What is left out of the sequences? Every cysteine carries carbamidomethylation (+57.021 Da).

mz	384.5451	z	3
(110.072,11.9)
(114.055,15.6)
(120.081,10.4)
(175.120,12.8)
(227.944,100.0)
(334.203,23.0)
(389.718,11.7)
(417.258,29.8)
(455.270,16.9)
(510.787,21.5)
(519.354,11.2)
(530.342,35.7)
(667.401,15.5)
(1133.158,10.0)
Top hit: [Acetyl]-AELEHLGGKR, probability 0.99
Mods: acetylation on the N-terminus
Formula: C49H82N16O16
Residues whose order the peaks leave open: L3-E4, G7-K9
Ions assigned:
530.342 y5
417.258 y4
334.203 y6++
510.787 y9-H2O++
455.270 y8++
114.055 b1
667.401 y6
175.120 y1
110.072 immonium H
389.718 y7-H2O++

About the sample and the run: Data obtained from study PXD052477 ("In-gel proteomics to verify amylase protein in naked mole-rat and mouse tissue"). Organisms in this study: Mus musculus and Heterocephalus glaber. Experimental condition: extract: in-gel tryptic digest. The peptides result from digestion with trypsin. Instrument: Orbitrap Exploris 480; fragmentation: HCD.